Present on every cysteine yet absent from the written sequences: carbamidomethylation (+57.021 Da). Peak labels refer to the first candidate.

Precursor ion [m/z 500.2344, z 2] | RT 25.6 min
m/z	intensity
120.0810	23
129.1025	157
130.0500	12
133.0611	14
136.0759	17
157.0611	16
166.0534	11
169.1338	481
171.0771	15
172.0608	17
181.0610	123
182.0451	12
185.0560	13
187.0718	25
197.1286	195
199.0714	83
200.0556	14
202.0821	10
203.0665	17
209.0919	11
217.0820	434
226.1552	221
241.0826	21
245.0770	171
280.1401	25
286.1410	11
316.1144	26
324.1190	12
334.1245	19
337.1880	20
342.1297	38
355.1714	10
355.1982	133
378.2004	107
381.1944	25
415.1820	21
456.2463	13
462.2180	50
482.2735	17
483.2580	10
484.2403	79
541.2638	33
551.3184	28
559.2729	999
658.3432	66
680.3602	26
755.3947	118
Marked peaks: 559.2729 [y5]; 169.1338 [int. PV-CO]; 217.0820 [a2]; 226.1552 [int. PK]; 197.1286 [int. PV]; 245.0770 [b2]; 355.1982 [int. PKE]; 755.3947 [y7]; 378.2004 [y7(2+)]; 484.2403 [int. PKEE]; 658.3432 [y6]; 462.2180 [y4]; 342.1297 [b3]; 541.2638 [y5-H2O]; 551.3184 [int. PVPKE]; 680.3602 [int. PVPKEE]; 316.1144 [y3-H2O]; 187.0718 [y2-H2O]; 280.1401 [y5(2+)]; 337.1880 [int. PKE-H2O]; 334.1245 [y3]; 324.1190 [b3-H2O]
Ranked matches:
1. DEPVPKEEG [0.99]
Calculated mass: 998.4557 Da
Intensity explained: 83%
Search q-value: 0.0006
Source protein: Ankyrin repeat domain-containing protein 17 isoform X1 (LOC113496677, A0A7E5VUF2)
Measured neutral mass: 998.454 Da

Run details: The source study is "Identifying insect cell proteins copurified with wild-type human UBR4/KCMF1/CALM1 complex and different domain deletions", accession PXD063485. Material from Trichoplusia ni was analysed. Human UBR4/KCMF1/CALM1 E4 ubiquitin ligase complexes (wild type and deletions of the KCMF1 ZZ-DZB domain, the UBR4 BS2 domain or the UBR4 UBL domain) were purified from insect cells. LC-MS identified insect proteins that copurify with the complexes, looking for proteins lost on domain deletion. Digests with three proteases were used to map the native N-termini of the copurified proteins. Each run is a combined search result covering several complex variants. Recorded for this sample: strain: High Five cells; material: purified recombinant human UBR4/KCMF1/CALM1 complex with copurified insect proteins; extract: HisTrap affinity and size-exclusion purification. Proteins were digested with Asp-N. Fragment spectra were generated by HCD and measured on Orbitrap Exploris 480.